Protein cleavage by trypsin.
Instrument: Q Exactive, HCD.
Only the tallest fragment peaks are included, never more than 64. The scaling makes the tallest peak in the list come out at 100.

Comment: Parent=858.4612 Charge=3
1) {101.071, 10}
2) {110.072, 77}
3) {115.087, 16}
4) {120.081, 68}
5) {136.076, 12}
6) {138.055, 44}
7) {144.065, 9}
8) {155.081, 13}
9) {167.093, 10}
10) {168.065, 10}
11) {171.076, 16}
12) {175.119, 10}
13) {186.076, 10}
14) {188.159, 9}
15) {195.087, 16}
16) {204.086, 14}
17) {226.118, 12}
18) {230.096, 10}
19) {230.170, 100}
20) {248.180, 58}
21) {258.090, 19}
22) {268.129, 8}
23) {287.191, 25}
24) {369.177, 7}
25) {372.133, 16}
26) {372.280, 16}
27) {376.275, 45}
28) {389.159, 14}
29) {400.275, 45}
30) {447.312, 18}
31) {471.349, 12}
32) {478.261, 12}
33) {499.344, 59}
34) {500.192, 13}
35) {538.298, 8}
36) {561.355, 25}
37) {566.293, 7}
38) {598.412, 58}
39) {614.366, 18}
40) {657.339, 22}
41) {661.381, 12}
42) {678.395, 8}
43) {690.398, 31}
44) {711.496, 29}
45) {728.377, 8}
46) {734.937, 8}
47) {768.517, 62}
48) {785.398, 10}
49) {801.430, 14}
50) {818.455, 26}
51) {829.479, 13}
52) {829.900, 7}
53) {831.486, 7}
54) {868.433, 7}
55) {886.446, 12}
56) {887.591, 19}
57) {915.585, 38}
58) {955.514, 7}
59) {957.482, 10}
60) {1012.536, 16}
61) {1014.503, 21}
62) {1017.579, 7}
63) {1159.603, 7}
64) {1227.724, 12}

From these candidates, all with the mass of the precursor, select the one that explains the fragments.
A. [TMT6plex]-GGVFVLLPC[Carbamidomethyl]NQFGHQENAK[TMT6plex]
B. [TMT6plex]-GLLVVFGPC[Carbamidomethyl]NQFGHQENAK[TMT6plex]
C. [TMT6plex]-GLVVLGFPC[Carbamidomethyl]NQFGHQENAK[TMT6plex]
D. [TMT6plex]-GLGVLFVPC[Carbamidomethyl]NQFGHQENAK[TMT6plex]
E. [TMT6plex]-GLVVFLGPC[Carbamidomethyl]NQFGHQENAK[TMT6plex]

C, [TMT6plex]-GLVVLGFPC[Carbamidomethyl]NQFGHQENAK[TMT6plex]. The matched b and y ions number 13 for A, 14 for B, 17 for C, 13 for D and 15 for E.

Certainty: 99%
Annotated peaks: 230.170 = intact tag, 110.072 = immonium H, 120.081 = immonium F, 768.517 = b6, 499.344 = b3, 598.412 = b4, 376.275 = y1, 400.275 = b2, 915.585 = b7, 690.398 = y4, 711.496 = b5, 818.455 = y5, 287.191 = b1, 561.355 = y3, 258.090 = internal PC[Carbamidomethyl], 887.591 = a7, 447.312 = y2, 195.087 = internal GH, 1012.536 = y7, 372.280 = a2, 372.133 = internal PC[Carbamidomethyl]N, 801.430 = y5-NH3, 500.192 = internal PC[Carbamidomethyl]NQ, 471.349 = a3, 478.261 = y6++, 167.093 = internal GH-CO, 230.096 = internal PC[Carbamidomethyl]-CO, 101.071 = immonium Q, 829.900 = y12++, 955.514 = y6, 1159.603 = y8